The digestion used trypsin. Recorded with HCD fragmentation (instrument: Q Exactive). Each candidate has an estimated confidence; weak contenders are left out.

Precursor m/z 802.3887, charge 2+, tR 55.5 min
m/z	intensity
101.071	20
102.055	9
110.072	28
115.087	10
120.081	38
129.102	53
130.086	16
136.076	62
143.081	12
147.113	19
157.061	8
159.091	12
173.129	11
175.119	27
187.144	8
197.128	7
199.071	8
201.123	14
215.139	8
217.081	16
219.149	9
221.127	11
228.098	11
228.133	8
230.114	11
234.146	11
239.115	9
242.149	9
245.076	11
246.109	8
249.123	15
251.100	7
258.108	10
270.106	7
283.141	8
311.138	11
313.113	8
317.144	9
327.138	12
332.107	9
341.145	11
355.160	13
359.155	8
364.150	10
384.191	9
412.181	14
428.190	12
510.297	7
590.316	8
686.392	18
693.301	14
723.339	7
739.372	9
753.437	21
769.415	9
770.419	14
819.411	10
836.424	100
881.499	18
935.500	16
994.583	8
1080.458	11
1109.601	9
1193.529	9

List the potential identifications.
* AADTFYVPPTITHNG (secure)

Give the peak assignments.
327.138,y3
428.190,y4
739.372,y7
836.424,y8
935.500,y9
143.081,b2
258.108,b3
359.155,b4
341.145,b4-H2O
115.087,a2
230.114,a3
364.150,internal-DTF
110.072,immonium H
120.081,immonium F
136.076,immonium Y

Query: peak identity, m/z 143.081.
m/z 143.081 represents b2, namely the first 2 residues (AA), charge 1+.